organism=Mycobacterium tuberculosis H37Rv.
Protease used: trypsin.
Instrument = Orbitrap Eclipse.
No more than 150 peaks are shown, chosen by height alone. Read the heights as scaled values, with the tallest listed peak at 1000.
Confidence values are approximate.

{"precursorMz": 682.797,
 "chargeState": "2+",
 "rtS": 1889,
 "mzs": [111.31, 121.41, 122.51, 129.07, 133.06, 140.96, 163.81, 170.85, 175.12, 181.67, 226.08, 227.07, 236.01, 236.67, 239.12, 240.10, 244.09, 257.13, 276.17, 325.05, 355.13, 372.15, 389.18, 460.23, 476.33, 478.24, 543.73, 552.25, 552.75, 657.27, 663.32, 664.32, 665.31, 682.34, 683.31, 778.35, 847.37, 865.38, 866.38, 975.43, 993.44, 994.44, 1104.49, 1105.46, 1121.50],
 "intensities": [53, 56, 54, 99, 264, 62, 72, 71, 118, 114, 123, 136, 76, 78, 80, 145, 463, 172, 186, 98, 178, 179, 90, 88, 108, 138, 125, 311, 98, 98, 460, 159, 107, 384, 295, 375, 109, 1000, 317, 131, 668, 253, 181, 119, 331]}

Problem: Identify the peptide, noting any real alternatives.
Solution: DQQQSDGQW[Oxidation]TR
Confidence: 90%

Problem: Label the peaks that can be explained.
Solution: 175.12 is y1; 226.08 is b2-H2O; 227.07 is b2-NH3; 244.09 is b2; 257.13 is QQ internal; 276.17 is y2; 355.13 is b3-NH3; 372.15 is b3; 460.23 is y3-H2O; 478.24 is y3; 552.25 is y9-H2O++; 552.75 is y9-H2O++ isotope; 663.32 is y5; 778.35 is y6; 847.37 is y7-H2O; 865.38 is y7; 866.38 is y7 isotope; 975.43 is y8-H2O; 993.44 is y8; 994.44 is y8 isotope; 1121.50 is y9

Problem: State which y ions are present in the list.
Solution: y1, y2, y3, y5, y6, y7, y8 and y9.

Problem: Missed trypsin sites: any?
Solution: There are none.

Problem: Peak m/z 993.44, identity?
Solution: Assignment for m/z 993.44: y8, i.e. the last 8 residues (QSDGQWTR), charge 1+.

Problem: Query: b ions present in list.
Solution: b2 and b3.